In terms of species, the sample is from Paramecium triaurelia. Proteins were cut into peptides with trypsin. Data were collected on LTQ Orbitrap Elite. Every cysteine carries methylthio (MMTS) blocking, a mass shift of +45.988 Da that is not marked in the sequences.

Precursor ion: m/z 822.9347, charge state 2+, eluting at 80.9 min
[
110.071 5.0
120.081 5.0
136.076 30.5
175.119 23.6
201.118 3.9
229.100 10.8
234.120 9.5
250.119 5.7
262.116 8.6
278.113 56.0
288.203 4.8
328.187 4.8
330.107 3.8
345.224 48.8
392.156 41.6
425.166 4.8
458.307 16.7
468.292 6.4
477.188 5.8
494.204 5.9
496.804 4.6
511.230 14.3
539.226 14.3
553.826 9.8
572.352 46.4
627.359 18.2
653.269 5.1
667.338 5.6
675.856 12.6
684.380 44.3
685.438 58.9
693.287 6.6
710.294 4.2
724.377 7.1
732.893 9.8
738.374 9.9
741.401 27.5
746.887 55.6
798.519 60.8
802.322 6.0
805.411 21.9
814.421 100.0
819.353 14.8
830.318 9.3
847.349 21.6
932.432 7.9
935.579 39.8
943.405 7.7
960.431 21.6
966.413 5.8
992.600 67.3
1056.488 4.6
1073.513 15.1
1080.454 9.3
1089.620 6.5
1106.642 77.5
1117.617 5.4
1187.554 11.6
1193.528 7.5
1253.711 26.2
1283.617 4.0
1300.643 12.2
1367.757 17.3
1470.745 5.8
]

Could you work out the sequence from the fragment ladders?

The 2+ precursor ion, m/z 822.9347, has neutral mass 1643.855 Da.

y ions in order from the C-terminus, measured from water plus a proton (19.018):
y1 175.119: +156.101 = R
y2 288.203: +113.084 = L/I
y3 345.224: +57.021 = G
y4 458.307: +113.083 = L/I
y5 572.352: +114.045 = N
y6 685.438: +113.086 = L/I
y7 798.519: +113.081 = L/I
y8 935.579: +137.060 = H
y9 992.600: +57.021 = G
y10 1106.642: +114.042 = N
y11 1253.711: +147.069 = F
y12 1367.757: +114.046 = N
Delta (MH+ - last y): 277.11 = a gap consistent with C(+45.99) + K, or N + Y

b-ion ladder, read starting at the N-terminus, from a single proton (1.007):
b2 278.113: +277.106 = a gap consistent with C(+45.99) + K, or N + Y
b3 392.156: +114.043 = N
b4 539.226: +147.070 = F
b5 653.269: +114.043 = N
b6 710.294: +57.025 = G
b7 847.349: +137.055 = H
b8 960.431: +113.082 = L/I
b9 1073.513: +113.082 = L/I
b10 1187.554: +114.041 = N
b11 1300.643: +113.089 = L/I
b13 1470.745: +170.102 = a gap consistent with A + V, or G + L/I
End of the b ladder to MH+ - H2O: 156.11 = R

Combined: [gap 277.106]NFNGHLLNLGLR. These steps give only the mass of each gap. Leu and Ile weigh the same, so both are written L.

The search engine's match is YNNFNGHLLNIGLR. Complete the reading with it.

277.106: YN, 277.106 by calculation
The peptide's calculated mass is 1643.853 Da.

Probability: 0.99
Fragment assignments:
y1 175.12
y2 288.20
y3 345.22
y4 458.31
y5 572.35
y6 685.44
y7 798.52
y8 935.58
y8^2+ 468.29
y9 992.60
y9^2+ 496.80
y10 1106.64
y10^2+ 553.83
y11 1253.71
y11^2+ 627.36
y12 1367.76
y12^2+ 684.38
y13^2+ 741.40
b2 278.11
b3 392.16
b4 539.23
b5 653.27
b6 710.29
b7 847.35
b8 960.43
b9 1073.51
b10 1187.55
b11 1300.64
b13 1470.75
y10-NH3 1089.62
y13-NH3^2+ 732.89
b7-NH3 830.32
b8-NH3 943.41
b9-NH3 1056.49
b11-NH3 1283.62
a2 250.12
a4 511.23
a7 819.35
a8 932.43
precursor-NH3^2+ 814.42
imm(H) 110.07
imm(F) 120.08
imm(Y) 136.08